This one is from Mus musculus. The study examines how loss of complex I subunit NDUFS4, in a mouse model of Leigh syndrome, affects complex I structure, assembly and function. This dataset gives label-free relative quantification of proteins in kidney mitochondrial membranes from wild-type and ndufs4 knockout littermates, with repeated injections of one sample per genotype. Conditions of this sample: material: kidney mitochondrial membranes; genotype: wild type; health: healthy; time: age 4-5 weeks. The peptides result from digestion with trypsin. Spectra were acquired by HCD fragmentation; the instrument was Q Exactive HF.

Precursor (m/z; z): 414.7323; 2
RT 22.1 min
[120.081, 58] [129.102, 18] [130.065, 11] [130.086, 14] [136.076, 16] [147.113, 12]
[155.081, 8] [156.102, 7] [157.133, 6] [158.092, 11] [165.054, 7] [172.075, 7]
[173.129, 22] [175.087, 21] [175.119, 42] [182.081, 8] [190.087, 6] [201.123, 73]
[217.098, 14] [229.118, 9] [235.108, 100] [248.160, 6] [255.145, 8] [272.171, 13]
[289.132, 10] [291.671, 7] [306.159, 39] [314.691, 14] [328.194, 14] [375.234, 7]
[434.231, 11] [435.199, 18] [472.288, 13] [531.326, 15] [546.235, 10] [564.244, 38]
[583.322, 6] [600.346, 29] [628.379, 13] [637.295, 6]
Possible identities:
1. DIQSLPR: 60%
Fragment assignments:
m/z 175.119: y1+
m/z 272.171: y2+
m/z 472.288: y4+
m/z 600.346: y5+
m/z 229.118: b2+
m/z 158.092: y1-NH3+
m/z 255.145: y2-NH3+
m/z 583.322: y5-NH3+
m/z 291.671: y5-H2O++
m/z 201.123: a2+